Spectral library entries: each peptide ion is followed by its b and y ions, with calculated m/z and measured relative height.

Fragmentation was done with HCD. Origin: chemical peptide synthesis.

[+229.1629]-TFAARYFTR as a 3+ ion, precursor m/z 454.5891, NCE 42
175.119 100 y_1+
276.167 18 y_2+
331.218 64 b_1+
388.734 47 b_5++
407.222 6 y_6++
423.235 41 y_3+
442.741 9 y_7++
470.266 9 b_6++
478.286 88 b_2+
516.275 18 y_8++
549.323 71 b_3+
586.298 54 y_4+
620.361 27 b_4+

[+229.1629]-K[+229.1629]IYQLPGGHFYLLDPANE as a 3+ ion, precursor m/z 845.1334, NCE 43
148.060 6 y_1+
262.103 16 y_2+
294.218 6 b_1++
333.140 3 y_3+
350.760 7 b_2++
430.193 15 y_4+
432.291 19 b_3++
496.321 71 b_4++
552.863 83 b_5++
587.428 20 b_1+
601.389 3 b_6++
629.900 31 b_7++
658.411 100 b_8++
700.512 10 b_2+
726.940 32 b_9++
800.474 4 b_10++
863.576 8 b_3+
882.006 2 b_11++
991.634 23 b_4+
1104.718 19 b_5+
1258.792 1 b_7+
1315.814 6 b_8+

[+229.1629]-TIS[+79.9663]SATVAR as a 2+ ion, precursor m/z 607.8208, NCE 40
175.119 100 y_1+
246.156 11 y_2+
331.218 37 b_1+
345.224 7 y_3+
444.302 14 b_2+
446.272 8 y_4+
517.309 5 y_5+
604.341 18 y_6+

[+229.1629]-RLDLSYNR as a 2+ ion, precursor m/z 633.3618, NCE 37
175.119 75 y_1+
289.162 5 y_2+
364.237 2 b_4++
386.271 23 b_1+
407.753 8 b_5++
452.225 4 y_3+
489.285 6 b_6++
499.355 6 b_2+
539.257 8 y_4+
546.306 24 b_7++
614.382 70 b_3+
652.341 100 y_5+
727.466 4 b_4+
767.368 11 y_6+
814.498 8 b_5+
880.452 32 y_7+
977.562 9 b_6+
1091.605 42 b_7+

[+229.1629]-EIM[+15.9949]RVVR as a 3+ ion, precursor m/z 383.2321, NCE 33
175.119 71 y_1+
187.132 4 y_3++
265.182 14 y_4++
274.187 38 y_2+
338.700 2 y_5++
359.213 100 b_1+
373.256 69 y_3+
388.220 15 b_4++
395.242 11 y_6++
437.755 11 b_5++
472.297 60 b_2+
487.289 8 b_6++
619.332 2 b_3+

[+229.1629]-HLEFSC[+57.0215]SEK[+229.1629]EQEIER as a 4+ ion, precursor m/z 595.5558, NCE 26
175.119 8 y_1+
240.660 8 b_2++
304.162 4 y_2+
305.182 92 b_3++
367.229 46 b_1+
378.716 54 b_4++
417.246 8 y_3+
422.232 27 b_5++
480.313 23 b_2+
502.247 12 b_6++
512.922 12 y_10+++
526.278 12 b_9+++
541.933 12 y_11+++
546.288 15 y_4+
569.292 8 b_10+++
580.827 35 y_7++
590.956 15 y_12+++
609.356 69 b_3+
645.349 27 y_8++
674.347 15 y_5+
688.865 100 y_9++
756.424 19 b_4+
768.880 77 y_10++
803.389 19 y_6+
812.396 92 y_11++
843.456 12 b_5+
885.930 54 y_12++
950.451 4 y_13++

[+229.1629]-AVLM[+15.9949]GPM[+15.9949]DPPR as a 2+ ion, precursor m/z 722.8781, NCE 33
175.119 10 y_1+
301.207 5 b_1+
369.224 100 y_3+
400.276 6 b_2+
513.360 6 b_3+
660.395 3 b_4+
717.417 1 b_5+
1076.532 8 b_8+

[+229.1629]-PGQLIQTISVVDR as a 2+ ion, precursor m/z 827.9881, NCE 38
175.119 100 y_1+
290.146 7 y_2+
384.244 17 b_2+
389.214 4 y_3+
488.283 2 y_4+
512.303 37 b_3+
575.315 11 y_5+
625.387 39 b_4+
688.399 4 y_6+
738.471 41 b_5+
789.446 9 y_7+
866.530 26 b_6+
917.505 13 y_8+
967.577 17 b_7+
1030.589 15 y_9+
1080.661 9 b_8+
1143.673 11 y_10+
1167.693 7 b_9+
1271.732 4 y_11+
1328.753 7 y_12+
1480.857 13 b_12+

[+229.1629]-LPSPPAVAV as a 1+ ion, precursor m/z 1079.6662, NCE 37
189.123 2 y_2+
288.192 2 y_3+
343.254 89 b_1+
440.307 14 b_2+
456.282 13 y_5+
527.339 39 b_3+
553.334 100 y_6+
624.392 1 b_4+
640.366 1 y_7+
737.419 4 y_8+
792.482 9 b_6+
891.550 5 b_7+
962.587 2 b_8+

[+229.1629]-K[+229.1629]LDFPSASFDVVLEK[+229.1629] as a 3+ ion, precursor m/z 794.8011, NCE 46
294.218 6 b_1++
350.760 3 b_2++
376.276 26 y_1+
408.273 100 b_3++
408.773 25 y_5++
481.807 14 b_4++
505.318 20 y_2+
530.334 10 b_5++
573.850 15 b_6++
587.428 11 b_1+
609.368 6 b_7++
618.402 18 y_3+
652.884 5 b_8++
700.512 3 b_2+
717.471 10 y_4+
783.932 10 b_10++
784.432 6 y_12++
815.539 27 b_3+
816.539 10 y_5+
931.566 2 y_6+
962.608 6 b_4+
1146.692 1 b_6+

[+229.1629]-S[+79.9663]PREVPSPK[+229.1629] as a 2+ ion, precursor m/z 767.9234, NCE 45
376.276 21 y_1+
397.169 5 b_1+
473.328 100 y_2+
560.361 15 y_3+
569.843 32 y_8++
657.413 83 y_4+
756.482 11 y_5+
885.524 7 y_6+
1138.678 4 y_8+

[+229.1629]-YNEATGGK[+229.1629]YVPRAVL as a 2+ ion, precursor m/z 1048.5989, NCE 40
231.170 17 y_2+
393.234 78 b_1+
507.276 65 b_2+
555.361 79 y_5+
636.319 100 b_3+
640.356 49 b_8++
654.430 16 y_6+
707.356 39 b_4+
721.888 48 b_9++
771.422 36 b_10++
808.404 14 b_5+
817.493 15 y_7+
897.999 12 b_12++
922.447 17 b_7+
1279.705 18 b_8+
1288.794 16 y_10+
1389.842 17 y_11+
1460.879 29 y_12+
1703.964 16 y_14+

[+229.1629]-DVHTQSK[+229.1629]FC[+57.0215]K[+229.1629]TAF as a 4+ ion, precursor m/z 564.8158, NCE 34
166.086 23 y_1+
291.166 40 b_3++
338.171 3 y_3+
341.690 29 b_4++
345.197 100 b_1+
405.719 9 b_5++
418.912 10 b_7+++
444.266 74 b_2+
449.235 6 b_6++
467.935 7 b_8+++
521.278 5 b_9+++
559.313 12 y_10+++
581.324 41 b_3+
604.999 7 y_11+++
638.022 7 y_12+++
680.397 15 y_7++
682.372 9 b_4+
723.913 65 y_8++
787.942 36 y_9++
838.466 39 y_10++
855.460 12 y_5+
1002.528 6 y_6+

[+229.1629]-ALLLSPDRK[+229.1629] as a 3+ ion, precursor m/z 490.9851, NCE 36
266.692 86 y_2++
301.207 29 b_1+
372.732 14 y_4++
376.276 29 y_1+
414.291 57 b_2+
472.790 7 y_6++
527.375 100 b_3+
529.332 7 y_7++
532.377 7 y_2+
548.340 7 b_8++
585.874 21 y_8++
640.460 57 b_4+
831.489 7 y_5+
939.571 21 b_7+
944.573 7 y_6+